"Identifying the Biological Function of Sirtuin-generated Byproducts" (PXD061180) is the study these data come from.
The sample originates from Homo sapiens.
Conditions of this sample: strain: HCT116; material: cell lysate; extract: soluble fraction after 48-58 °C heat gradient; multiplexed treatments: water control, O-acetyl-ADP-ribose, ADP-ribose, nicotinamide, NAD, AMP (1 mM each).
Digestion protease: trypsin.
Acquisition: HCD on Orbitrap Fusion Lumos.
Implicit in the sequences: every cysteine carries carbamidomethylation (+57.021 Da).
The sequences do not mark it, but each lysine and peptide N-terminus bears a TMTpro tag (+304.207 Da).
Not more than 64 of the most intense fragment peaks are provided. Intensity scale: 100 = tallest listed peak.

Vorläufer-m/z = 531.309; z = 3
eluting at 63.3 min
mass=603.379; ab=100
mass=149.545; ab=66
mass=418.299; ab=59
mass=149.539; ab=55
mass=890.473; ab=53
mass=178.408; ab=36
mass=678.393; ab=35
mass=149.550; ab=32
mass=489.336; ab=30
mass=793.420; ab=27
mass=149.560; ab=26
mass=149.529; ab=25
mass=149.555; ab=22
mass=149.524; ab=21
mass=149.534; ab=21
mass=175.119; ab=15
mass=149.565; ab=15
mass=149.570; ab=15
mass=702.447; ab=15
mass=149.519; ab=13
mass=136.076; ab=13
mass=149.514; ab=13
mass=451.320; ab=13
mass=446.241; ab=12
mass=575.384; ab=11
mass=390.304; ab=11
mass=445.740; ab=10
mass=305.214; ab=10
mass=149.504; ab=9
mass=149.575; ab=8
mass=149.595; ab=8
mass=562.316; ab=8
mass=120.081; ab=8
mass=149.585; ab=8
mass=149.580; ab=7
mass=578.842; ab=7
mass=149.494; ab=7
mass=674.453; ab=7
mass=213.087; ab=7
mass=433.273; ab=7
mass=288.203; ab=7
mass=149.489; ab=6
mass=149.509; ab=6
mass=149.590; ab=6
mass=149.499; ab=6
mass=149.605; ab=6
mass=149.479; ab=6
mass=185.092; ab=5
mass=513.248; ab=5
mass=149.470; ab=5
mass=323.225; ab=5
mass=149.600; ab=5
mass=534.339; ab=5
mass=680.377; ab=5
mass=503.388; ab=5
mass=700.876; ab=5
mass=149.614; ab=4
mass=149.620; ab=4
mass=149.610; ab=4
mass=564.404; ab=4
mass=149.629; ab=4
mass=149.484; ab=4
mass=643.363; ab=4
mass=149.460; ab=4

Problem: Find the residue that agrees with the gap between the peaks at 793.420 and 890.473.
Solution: That is a gap of 97.053, so it matches proline (P) (residue mass 97.053).

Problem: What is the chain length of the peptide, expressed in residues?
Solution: Its length is 12 residues.

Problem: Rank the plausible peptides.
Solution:
#1 LANVPDGSFLVR (high)

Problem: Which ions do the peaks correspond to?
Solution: 120.081 [imm F] | 175.119 [y1] | 305.214 [cleaved tag] | 390.304 [a1] | 418.299 [b1] | 445.740 [y8(2+)] | 489.336 [b2] | 534.339 [y4] | 575.384 [a3] | 603.379 [b3] | 674.453 [a4] | 678.393 [y6] | 702.447 [b4] | 793.420 [y7] | 890.473 [y8]

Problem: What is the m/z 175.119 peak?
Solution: The signal at m/z 175.119 corresponds to y1, namely the last residue (R), charge 1+.

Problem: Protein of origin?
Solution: Suppressor of cytokine signaling 6 (SOCS6, O14544), residues 398 to 409.

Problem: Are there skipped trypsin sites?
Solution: The peptide contains none.

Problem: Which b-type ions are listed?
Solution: b1, b2, b3 and b4.